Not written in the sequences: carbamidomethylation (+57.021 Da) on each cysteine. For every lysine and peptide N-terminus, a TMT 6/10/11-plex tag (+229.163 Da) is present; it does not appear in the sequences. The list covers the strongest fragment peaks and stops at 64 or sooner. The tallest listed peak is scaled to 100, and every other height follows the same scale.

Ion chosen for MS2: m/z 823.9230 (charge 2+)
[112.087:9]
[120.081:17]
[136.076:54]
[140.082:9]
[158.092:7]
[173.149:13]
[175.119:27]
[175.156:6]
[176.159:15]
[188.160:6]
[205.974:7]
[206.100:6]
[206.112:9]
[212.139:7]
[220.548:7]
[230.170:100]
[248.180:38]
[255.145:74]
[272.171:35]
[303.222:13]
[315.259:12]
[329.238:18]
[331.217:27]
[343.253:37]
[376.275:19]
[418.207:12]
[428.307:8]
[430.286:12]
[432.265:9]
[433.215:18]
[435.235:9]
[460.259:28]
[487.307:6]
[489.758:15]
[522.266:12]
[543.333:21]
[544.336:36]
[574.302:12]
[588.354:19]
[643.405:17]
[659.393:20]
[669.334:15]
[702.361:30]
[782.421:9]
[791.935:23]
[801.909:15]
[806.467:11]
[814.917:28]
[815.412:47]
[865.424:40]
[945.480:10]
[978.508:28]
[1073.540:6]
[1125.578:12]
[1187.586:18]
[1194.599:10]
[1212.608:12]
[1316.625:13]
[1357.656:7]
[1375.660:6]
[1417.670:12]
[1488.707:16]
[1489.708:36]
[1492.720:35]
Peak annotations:
175.119: y1
272.171: y2
435.235: y3
522.266: y4
669.334: y5
782.421: y6
945.480: y7
1073.540: y8
1187.586: y9
1316.625: y10
331.217: b1
460.259: b2
574.302: b3
702.361: b4
865.424: b5
978.508: b6
1125.578: b7
1212.608: b8
1375.660: b9
158.092: y1-NH3
255.145: y2-NH3
418.207: y3-NH3
1194.599: b8-H2O
1357.656: b9-H2O
303.222: a1
432.265: a2
814.917: parent-H2O++
815.412: parent-NH3++
112.087: immonium R-NH3
120.081: immonium F
136.076: immonium Y
230.170: tag ion
Best match: TENQYIFSYPR [99%]
Modifications: only the fixed ones
Molecular formula: C73[13C]4H112N17[15N]O22
Monoisotopic mass: 1645.8303 Da
Precursor mass error: +0.7 ppm
Share of listed intensity explained: 58%
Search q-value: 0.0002
Measured neutral mass: 1645.831 Da
Stretches of unproven order: none

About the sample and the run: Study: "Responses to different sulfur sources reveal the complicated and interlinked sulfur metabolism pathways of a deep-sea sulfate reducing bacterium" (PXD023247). Sample origin: Oceanidesulfovibrio marinus. Sample details: run type: fraction series; strain: CS1; material: cells. Proteins were cut into peptides with trypsin. MS/MS on Q Exactive Plus, fragmentation by HCD.